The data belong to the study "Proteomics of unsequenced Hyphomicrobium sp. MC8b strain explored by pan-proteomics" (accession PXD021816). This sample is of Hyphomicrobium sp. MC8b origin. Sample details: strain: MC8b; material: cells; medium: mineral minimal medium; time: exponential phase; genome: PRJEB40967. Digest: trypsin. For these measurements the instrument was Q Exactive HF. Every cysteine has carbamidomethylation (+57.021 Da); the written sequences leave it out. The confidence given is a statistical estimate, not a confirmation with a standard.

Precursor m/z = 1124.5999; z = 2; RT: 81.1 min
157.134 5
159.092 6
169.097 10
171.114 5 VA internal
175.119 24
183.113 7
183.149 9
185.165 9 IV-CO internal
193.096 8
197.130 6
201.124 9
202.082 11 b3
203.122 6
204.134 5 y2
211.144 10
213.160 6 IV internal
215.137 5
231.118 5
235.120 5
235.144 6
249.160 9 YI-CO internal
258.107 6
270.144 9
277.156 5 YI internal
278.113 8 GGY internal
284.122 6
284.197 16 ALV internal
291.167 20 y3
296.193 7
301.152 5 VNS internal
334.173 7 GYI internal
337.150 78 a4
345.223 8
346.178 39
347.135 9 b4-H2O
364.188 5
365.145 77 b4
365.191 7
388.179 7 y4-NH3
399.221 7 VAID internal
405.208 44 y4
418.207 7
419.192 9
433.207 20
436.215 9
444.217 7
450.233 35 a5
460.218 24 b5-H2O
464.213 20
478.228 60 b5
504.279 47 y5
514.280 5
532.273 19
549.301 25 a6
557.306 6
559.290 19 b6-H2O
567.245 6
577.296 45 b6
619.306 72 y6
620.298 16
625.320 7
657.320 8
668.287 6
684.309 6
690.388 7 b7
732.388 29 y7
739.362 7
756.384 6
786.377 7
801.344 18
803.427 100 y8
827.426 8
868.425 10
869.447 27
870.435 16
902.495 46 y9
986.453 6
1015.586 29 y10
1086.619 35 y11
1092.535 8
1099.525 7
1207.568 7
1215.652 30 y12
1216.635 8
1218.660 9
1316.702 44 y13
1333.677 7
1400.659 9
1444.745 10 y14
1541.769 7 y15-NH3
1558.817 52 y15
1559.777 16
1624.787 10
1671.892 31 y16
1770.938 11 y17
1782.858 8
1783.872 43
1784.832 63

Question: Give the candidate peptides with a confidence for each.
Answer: SGGYIVINQTEALVAIDVNSGK
Conf.: almost certain

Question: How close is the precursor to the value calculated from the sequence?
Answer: Since the calculated m/z is 1124.5946, the error works out to +4.7 ppm.